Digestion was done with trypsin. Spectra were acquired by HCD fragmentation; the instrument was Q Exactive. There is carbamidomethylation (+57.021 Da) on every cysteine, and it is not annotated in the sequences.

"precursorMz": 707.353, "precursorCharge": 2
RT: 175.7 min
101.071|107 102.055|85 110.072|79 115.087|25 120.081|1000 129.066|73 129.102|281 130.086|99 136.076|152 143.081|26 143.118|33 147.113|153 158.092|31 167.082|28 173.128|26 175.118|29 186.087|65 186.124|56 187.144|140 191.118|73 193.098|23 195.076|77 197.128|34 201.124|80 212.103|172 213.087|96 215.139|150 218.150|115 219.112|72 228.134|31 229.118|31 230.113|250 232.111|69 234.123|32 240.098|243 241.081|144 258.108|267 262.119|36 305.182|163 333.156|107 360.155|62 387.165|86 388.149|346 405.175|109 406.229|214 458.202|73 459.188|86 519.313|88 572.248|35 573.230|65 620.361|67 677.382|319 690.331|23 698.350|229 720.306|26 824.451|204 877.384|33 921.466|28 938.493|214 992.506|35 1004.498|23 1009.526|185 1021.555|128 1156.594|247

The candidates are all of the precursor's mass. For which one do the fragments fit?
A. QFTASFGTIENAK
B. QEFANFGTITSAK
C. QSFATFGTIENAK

QEFANFGTITSAK, choice B.

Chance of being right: 99%
Peak labels: 101.071: a1, 102.055: E immonium, 120.081: F immonium, 129.102: y1-18, 130.086: y1-17, 147.113: y1, 158.092: int(AN-28), 186.087: int(AN), 187.144: int(TI-28), 191.118: int(FA-28), 197.128: int(TI-18), 201.124: y2-17, 215.139: int(TI), 218.150: y2, 219.112: int(FA), 230.113: a2, 234.123: int(NF-28), 240.098: b2-18, 241.081: b2-17, 258.108: b2, 262.119: int(NF), 305.182: y3, 333.156: int(FAN), 387.165: b3-18, 388.149: b3-17, 405.175: b3, 406.229: y4, 458.202: b4-18, 459.188: b4-17, 519.313: y5, 572.248: b5-18, 573.230: b5-17, 620.361: y6, 677.382: y7, 698.350: parent-18^2, 824.451: y8, 877.384: b8-18, 921.466: y9-17, 938.493: y9, 992.506: y10-17, 1009.526: y10, 1156.594: y11